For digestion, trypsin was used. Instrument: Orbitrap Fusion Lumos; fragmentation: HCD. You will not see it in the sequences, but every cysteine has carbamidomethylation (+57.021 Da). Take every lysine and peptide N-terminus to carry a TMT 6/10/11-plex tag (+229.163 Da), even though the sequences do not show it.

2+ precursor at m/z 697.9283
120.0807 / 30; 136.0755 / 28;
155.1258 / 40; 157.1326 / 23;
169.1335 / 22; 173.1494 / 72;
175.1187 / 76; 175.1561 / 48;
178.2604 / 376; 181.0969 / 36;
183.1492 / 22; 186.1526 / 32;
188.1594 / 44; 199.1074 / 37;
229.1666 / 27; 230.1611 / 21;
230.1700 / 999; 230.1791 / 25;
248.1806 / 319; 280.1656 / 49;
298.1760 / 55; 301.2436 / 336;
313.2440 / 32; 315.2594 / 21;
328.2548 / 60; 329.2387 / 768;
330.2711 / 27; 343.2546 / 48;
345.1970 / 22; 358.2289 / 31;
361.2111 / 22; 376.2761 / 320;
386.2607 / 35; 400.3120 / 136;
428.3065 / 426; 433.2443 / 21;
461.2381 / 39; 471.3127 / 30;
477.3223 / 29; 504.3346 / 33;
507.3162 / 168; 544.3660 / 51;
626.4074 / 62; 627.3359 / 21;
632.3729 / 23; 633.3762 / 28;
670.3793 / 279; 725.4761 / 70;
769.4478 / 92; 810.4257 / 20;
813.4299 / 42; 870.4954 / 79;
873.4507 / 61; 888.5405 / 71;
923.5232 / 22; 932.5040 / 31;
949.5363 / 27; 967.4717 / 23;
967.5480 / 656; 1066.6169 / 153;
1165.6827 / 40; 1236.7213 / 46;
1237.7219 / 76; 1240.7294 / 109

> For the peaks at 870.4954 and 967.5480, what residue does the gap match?
Taking the difference yields 97.0526, in agreement with proline (P), residue mass 97.0528.

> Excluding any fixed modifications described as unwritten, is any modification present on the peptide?
No.

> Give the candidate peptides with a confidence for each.
VVPTVYMK 99%

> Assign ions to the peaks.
{"230.1700": "tag ion", "329.2387": "b1", "967.5480": "y6", "428.3065": "b2", "301.2436": "a1", "376.2761": "y1", "670.3793": "y3", "507.3162": "y2", "1066.6169": "y7", "400.3120": "a2", "769.4478": "y4", "870.4954": "y5", "888.5405": "b6", "725.4761": "b5", "626.4074": "b4", "298.1760": "internal-VPT", "280.1656": "internal-VPT-H2O", "461.2381": "internal-PTVY", "199.1074": "internal-PT", "181.0969": "internal-PT-H2O", "136.0755": "immonium Y", "949.5363": "y6-H2O"}